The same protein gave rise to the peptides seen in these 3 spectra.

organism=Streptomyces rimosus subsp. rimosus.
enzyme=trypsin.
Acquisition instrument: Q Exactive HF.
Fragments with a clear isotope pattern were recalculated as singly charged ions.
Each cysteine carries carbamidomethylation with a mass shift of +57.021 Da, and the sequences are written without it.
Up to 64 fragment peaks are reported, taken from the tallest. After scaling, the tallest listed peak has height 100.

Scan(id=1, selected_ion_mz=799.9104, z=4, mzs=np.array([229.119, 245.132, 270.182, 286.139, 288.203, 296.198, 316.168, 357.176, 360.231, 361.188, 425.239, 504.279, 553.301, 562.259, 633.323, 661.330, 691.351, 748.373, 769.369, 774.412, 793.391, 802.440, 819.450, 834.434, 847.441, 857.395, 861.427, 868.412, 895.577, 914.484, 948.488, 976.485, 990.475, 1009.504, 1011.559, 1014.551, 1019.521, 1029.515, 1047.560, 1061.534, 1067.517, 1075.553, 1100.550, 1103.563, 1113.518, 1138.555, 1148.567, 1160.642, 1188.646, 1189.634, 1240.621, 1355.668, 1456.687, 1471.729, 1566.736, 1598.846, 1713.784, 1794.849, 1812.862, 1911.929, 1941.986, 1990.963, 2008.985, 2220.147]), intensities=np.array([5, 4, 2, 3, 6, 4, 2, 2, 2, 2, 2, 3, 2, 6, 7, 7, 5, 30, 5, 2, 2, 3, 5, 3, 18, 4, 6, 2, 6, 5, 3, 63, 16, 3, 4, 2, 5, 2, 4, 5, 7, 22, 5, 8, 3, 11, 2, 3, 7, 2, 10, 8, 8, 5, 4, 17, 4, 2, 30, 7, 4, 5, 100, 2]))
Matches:
  RQTSFAGVEVLPVVEQTDHIEIDESELR 99%
Peak annotations:
288.203,y2
504.279,y4
633.323,y5
861.427,y7
990.475,y8
1103.563,y9
1240.621,y10
1456.687,y12
1713.784,y14
857.395,y14 2+
1812.862,y15
1911.929,y16
2008.985,y17
1061.534,y18 2+
691.351,b6
748.373,b7
847.441,b8
976.485,b9
1075.553,b10
1188.646,b11
1566.736,y13-H2O
1794.849,y15-H2O
1990.963,y17-H2O
819.450,a8
948.488,a9
1047.560,a10
1160.642,a11
229.119,internal VE
286.139,internal GVE
296.198,internal PVV
357.176,internal VEQ
425.239,internal PVVE
553.301,internal PVVEQ

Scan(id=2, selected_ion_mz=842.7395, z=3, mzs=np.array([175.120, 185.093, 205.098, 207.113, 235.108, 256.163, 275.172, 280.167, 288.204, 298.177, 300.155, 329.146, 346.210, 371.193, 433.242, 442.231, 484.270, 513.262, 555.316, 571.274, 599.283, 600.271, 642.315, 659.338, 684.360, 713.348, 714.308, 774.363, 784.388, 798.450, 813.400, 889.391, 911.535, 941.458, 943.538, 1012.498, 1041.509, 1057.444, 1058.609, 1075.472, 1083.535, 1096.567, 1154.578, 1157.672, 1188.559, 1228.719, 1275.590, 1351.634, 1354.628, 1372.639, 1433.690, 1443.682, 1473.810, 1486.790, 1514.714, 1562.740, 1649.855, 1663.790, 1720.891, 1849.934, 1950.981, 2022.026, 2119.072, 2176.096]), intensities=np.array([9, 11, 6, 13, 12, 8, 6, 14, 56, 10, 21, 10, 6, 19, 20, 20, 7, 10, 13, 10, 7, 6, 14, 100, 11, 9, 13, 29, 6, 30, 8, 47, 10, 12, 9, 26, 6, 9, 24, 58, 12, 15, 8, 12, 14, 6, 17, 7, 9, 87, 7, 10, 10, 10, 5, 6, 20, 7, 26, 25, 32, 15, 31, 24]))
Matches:
  ADIAALEEQAAAPSLWDDPESAQK 99%
Peak annotations:
275.172,y2
346.210,y3
433.242,y4
659.338,y6
774.363,y7
889.391,y8
1075.472,y9
1188.559,y10
1275.590,y11
1372.639,y12
1443.682,y13
1514.714,y14
300.155,b3
371.193,b4
442.231,b5
555.316,b6
684.360,b7
813.400,b8
941.458,b9
1012.498,b10
1083.535,b11
1154.578,b12
642.315,y6-NH3
1354.628,y12-H2O
185.093,internal PS
280.167,internal PSL-H2O
298.177,internal PSL
329.146,internal EQA
599.283,internal PSLWD
714.308,internal PSLWDD

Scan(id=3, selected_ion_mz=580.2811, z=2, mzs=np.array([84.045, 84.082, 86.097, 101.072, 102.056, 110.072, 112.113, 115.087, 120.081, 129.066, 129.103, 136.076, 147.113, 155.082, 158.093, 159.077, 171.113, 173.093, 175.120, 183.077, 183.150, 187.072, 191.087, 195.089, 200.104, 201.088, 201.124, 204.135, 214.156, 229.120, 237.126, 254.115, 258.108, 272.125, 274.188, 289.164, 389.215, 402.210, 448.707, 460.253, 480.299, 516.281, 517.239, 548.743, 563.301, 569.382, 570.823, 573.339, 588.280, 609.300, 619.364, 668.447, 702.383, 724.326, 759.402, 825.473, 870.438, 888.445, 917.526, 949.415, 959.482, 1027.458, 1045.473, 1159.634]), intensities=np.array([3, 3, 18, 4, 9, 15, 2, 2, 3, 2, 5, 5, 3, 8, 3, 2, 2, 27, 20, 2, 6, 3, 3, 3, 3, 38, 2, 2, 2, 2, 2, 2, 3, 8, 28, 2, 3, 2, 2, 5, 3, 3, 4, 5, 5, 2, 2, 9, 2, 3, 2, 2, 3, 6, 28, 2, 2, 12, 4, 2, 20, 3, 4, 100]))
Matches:
  AEAEGELADVR 99%
Peak annotations:
175.120,y1
274.188,y2
389.215,y3
460.253,y4
573.339,y5
702.383,y6
759.402,y7
888.445,y8
959.482,y9
201.088,b2
272.125,b3
158.093,y1-NH3
870.438,y8-H2O
183.077,b2-H2O
254.115,b3-H2O
173.093,a2
159.077,internal EG-CO
187.072,internal EG
258.108,internal AEG
84.045,immonium E-H2O
86.097,immonium L/I
102.056,immonium E

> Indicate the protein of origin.
Peptide chain release factor 2 (prfB, A0ABY3Z5C9).

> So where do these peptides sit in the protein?
ADIAALEEQAAAPSLWDDPESAQK (42-65), AEAEGELADVR (107-117), RQTSFAGVEVLPVVEQTDHIEIDESELR (223-250).

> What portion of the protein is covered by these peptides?
In residues: 63 of 381, or 17%.